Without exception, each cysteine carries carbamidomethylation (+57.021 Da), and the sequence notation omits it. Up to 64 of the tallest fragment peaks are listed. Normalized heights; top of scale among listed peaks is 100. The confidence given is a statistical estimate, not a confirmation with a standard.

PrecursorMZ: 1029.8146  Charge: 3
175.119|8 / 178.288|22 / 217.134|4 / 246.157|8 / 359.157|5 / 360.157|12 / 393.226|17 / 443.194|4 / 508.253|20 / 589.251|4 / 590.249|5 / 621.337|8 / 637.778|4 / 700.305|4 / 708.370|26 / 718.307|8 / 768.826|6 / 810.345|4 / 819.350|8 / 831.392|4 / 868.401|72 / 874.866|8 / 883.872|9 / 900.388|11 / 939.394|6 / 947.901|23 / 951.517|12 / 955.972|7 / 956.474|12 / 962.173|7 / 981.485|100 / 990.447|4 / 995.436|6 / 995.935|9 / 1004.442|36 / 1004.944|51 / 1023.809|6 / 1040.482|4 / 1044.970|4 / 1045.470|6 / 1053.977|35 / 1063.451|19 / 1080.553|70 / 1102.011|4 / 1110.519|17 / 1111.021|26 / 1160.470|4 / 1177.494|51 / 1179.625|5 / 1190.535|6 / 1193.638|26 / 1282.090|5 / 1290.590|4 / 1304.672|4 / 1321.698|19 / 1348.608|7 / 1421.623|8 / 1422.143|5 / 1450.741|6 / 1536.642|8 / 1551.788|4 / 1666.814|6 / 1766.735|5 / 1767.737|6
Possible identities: unidentified

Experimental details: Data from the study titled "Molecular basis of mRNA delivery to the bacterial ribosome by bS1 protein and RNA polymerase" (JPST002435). The sample was prepared from Escherichia coli. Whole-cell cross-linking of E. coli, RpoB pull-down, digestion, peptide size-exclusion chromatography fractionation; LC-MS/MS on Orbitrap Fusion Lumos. Experimental condition: fraction: peptide SEC fraction 7. Proteolysis was carried out with trypsin. For these measurements the instrument was Orbitrap Fusion Lumos and fragmentation was done by HCD.